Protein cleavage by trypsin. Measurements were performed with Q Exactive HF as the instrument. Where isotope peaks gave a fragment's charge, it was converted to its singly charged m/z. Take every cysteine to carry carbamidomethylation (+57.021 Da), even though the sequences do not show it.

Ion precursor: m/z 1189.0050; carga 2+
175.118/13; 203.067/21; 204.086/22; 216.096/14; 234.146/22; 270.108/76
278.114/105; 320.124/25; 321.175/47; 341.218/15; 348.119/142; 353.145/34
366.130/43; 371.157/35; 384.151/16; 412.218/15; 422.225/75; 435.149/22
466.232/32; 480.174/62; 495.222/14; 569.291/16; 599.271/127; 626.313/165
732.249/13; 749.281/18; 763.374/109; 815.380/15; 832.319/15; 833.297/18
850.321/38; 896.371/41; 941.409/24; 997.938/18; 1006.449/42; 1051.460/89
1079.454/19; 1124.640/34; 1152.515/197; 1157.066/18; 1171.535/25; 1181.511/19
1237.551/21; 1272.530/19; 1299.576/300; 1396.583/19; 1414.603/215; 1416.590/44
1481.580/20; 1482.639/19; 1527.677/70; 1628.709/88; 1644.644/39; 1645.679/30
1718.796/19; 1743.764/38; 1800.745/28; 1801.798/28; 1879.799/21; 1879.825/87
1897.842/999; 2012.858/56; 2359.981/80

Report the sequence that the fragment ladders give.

In neutral form, the 2+ precursor at m/z 1189.0050 has a mass of 2375.995 Da.

Start at 19.018 (water plus a proton) and follow the y series from the C-terminus:
y2 234.146: +215.128 = a gap that may be K + S (this step gives no order)
y3 321.175: +87.029 = S
y4 422.225: +101.050 = T
y5 569.291: +147.066 = F
y6 626.313: +57.022 = G
y7 763.374: +137.061 = H
y9 1051.460: +288.086 = a gap that may be C(+57.02) + Q (this step gives no order)
y10 1152.515: +101.055 = T
y11 1299.576: +147.061 = F
y12 1414.603: +115.027 = D
y13 1527.677: +113.074 = L/I
y15 1743.764: +216.087 = a gap that may be D + T, or E + S (this step gives no order)
y17 1897.842: +154.078 = a gap that may be G + P (this step gives no order)
Mass difference, last y ion to MH+: 479.16 = residues not identified by this step

b series, reading in from the N-terminus, initial value a proton (1.007):
b2 203.067: +202.060 = a gap that may be A + M, or D + S (this step gives no order)
b3 366.130: +163.063 = Y
b4 480.174: +114.044 = N
b? 749.281: +269.107 = residues not identified by this step
b? 850.321: +101.040 = T

From b 749.281, y 1743.764 and the neutral mass: 115.03 = D

From these steps alone: [202.060 Da]YN[154.078 Da]DTLDFT[288.086 Da]HGFTS[215.128 Da]. Any L could be I.

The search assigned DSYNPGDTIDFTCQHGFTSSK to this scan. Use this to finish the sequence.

DS accounts for the 202.060 gap (calc. 202.059).
PG accounts for the 154.078 gap (calc. 154.074).
C[Carbamidomethyl]Q accounts for the 288.086 gap (calc. 288.089).
SK accounts for the 215.128 gap (calc. 215.127).
Total: 2375.996 Da calculated, 2375.995 Da from the precursor.

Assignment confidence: 0.99
Marked peaks: y17 at 1897.842, y11 at 1299.576, y12 at 1414.603, y10 at 1152.515, y6 at 626.313, b3-18 at 348.119, internal PGDTID at 599.271, y7 at 763.374, internal YN at 278.114, y9 at 1051.460, y17-18 at 1879.825, internal PGD at 270.108, y4 at 422.225, y13 at 1527.677, b4 at 480.174, y3 at 321.175, b3 at 366.130, y18^2 at 1006.449, y15 at 1743.764, b8 at 850.321, internal PGDT at 371.157, y2 at 234.146, b2 at 203.067, y12-18 at 1396.583, y19-17^2 at 1079.454, b7 at 749.281, b8-17 at 833.297, y18-17^2 at 997.938, y5 at 569.291, internal NPGD at 384.151, b8-18 at 832.319, b7-17 at 732.249